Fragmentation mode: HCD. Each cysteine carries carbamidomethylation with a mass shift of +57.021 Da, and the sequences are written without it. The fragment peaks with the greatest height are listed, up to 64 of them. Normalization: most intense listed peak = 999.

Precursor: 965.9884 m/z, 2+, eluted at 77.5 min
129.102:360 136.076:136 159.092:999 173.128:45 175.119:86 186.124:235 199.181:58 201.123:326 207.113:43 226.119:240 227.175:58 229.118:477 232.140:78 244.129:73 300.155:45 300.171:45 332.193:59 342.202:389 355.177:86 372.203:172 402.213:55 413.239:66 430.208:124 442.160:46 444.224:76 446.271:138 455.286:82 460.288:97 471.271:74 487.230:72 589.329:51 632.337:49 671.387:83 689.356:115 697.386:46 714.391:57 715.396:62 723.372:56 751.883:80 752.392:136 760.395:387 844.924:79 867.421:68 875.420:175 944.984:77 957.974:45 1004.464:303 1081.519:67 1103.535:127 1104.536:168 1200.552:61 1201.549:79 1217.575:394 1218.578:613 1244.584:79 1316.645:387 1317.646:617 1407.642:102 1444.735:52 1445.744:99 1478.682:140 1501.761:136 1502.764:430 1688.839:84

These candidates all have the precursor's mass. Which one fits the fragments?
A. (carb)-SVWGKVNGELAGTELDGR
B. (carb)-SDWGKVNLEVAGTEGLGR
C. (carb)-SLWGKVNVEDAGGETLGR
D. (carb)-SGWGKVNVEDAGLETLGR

(carb)-SLWGKVNVEDAGGETLGR, labeled C.

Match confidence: 0.99
Interpreted peaks: 159.092 (immonium W), 175.119 (y1), 226.119 (b2-H2O), 232.140 (y2), 244.129 (b2), 372.203 (internal WGK), 402.213 (a3), 430.208 (b3), 446.271 (y4), 471.271 (internal WGKV), 487.230 (b4), 632.337 (y6), 689.356 (y7), 714.391 (b6), 760.395 (y8), 875.420 (y9), 1004.464 (y10), 1103.535 (y11), 1104.536 (y11 M+1), 1200.552 (y12-NH3), 1201.549 (y12-NH3 M+1), 1217.575 (y12), 1316.645 (y13), 1317.646 (y13 M+1), 1444.735 (y14), 1501.761 (y15)
Looks chimeric with: DLLIAYYDVDYEKNAK (2+), giving 229.118 (b2), 332.193 (y3), 342.202 (b3), 455.286 (b4), 460.288 (y4), 589.329 (y5), 752.392 (y6), 867.421 (y7), 1081.519 (y9), 1244.584 (y10), 1407.642 (y11), 1478.682 (y12)